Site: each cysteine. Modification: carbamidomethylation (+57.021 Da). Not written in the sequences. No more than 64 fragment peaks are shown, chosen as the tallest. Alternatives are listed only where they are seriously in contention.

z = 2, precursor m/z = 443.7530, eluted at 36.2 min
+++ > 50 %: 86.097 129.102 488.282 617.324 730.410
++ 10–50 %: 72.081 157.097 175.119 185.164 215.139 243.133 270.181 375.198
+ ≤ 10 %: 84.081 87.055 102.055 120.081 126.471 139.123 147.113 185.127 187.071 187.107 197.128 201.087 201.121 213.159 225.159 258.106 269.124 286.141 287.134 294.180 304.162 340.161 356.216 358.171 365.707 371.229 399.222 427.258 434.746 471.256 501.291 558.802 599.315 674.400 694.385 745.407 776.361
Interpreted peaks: 175.119: y1, 304.162: y2, 375.198: y3, 488.282: y4, 617.324: y5, 730.410: y6, 365.707: y6(2+), 157.097: b2, 270.181: b3, 399.222: b4, 287.134: y2-NH3, 358.171: y3-NH3, 471.256: y4-NH3, 599.315: y5-H2O, 129.102: a2, 371.229: a4, 434.746: parent-H2O(2+), 185.127: int LA, 185.164: int VL-CO, 201.087: int AE, 213.159: int VL, 215.139: int LE-CO, 243.133: int LE, 356.216: int LEL, 72.081: imm. V, 86.097: imm. L/I, 102.055: imm. E
Proposed sequence: GVLELAER (0.99)
Modifications: none; Intensity explained: 93%; Backbone bonds with an ion: 6 of 7; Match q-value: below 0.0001; Protein's organism: Sordaria macrospora

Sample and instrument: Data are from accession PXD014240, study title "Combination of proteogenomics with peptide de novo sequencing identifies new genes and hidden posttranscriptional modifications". Taxon: Sordaria macrospora. Sample details: strain: R19027 (wild type); genotype: wild type; genome: PRJNA391581; material: mycelium; time: 7 days; medium: BMM liquid medium; method: trypsin digestion, pH 8. Proteolysis was carried out with trypsin.